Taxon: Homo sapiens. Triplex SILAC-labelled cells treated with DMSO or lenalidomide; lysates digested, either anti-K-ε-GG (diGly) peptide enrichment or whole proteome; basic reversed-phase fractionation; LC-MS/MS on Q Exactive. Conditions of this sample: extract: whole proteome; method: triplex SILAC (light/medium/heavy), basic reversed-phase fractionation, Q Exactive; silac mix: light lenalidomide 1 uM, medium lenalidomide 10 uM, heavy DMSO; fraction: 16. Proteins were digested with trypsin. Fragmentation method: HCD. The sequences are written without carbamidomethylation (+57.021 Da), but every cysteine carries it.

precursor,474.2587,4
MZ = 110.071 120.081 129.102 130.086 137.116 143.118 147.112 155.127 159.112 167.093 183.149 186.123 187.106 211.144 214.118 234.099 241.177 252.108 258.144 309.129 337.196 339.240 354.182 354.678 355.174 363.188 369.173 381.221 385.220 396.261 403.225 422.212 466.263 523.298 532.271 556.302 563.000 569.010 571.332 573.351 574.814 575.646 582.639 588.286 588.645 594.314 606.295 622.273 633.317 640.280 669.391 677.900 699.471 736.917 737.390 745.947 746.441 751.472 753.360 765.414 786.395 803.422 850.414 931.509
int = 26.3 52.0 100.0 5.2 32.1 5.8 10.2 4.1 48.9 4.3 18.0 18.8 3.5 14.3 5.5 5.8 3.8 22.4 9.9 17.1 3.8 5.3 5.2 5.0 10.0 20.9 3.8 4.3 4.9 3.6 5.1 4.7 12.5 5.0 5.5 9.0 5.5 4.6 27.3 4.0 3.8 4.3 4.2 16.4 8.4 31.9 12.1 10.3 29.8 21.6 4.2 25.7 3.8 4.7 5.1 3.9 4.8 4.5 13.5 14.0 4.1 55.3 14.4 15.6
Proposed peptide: LGGHGPSFPLKGITEQQK 99%
Elemental formula: C85H136N24O25
Monoisotopic mass: 1893.0108 Da
Explained intensity: 69%
Cleavages seen: 14 of 17
From protein: X-ray repair cross-complementing protein 5 (XRCC5, P13010)
Stretches of unproven order: P6-S7
Annotation: 110.07 imm(H); 120.08 imm(F); 129.10 y1-H2O; 130.09 y1-NH3; 143.12 a2; 147.11 y1; 183.15 internal-PL-CO; 186.12 internal-KG; 211.14 internal-PL; 252.11 internal-GGH; 258.14 y2-NH3; 309.13 internal-GGHG; 339.24 internal-PLK; 381.22 y10+++; 385.22 y3-H2O; 396.26 internal-PLKG; 403.23 y3; 422.21 b5; 466.26 y8++; 532.27 y4; 556.30 y15+++; 571.33 y10++; 574.81 b12++; 588.29 b7-H2O; 594.31 y17+++; 606.30 b7; 633.32 y5; 736.92 y13++; 737.39 b15-H2O++; 753.36 b8; 765.41 y14++; 786.40 y7-NH3; 803.42 y7; 850.41 b9; 931.51 y8